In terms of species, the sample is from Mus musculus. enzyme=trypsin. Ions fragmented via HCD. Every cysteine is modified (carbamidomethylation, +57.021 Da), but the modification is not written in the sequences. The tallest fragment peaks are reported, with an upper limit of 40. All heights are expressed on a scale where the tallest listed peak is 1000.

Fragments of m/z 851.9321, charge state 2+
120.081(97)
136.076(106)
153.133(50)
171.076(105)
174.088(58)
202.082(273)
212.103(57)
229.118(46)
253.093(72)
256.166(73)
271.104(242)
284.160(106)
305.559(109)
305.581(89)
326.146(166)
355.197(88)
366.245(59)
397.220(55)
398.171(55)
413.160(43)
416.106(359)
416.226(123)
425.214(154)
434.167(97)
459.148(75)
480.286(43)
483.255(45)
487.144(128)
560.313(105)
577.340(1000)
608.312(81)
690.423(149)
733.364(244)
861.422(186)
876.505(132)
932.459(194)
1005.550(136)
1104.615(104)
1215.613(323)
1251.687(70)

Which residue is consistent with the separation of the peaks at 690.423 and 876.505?
They sit 186.082 apart, and that matches tryptophan (W) (residue mass 186.079).

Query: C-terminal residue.
Lysine [K].

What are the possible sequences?
NSSYFVEWIPNNVK[+6.0201] [0.99]

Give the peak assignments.
577.340 -> y5, 202.082 -> b2, 271.104 -> b3-H2O, 326.146 -> int(PNN), 425.214 -> int(PNNV), 690.423 -> y6, 1005.550 -> y8, 876.505 -> y7, 136.076 -> imm(Y), 560.313 -> y5-NH3, 1104.615 -> y9, 120.081 -> imm(F), 434.167 -> b4-H2O, 1251.687 -> y10, 366.245 -> y3, 174.088 -> a2, 212.103 -> int(PN), 397.220 -> int(WIP), 398.171 -> int(SYF), 153.133 -> y1, 229.118 -> int(VE), 480.286 -> y4

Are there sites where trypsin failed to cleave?
It has none.

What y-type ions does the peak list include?
y1, y3, y4, y5, y6, y7, y8, y9 and y10.

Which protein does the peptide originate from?
Tubulin beta-3 chain (Tubb3, Q9ERD7), residues 337 to 350; number of other genes with the same peptide: 6.

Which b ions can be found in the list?
b2.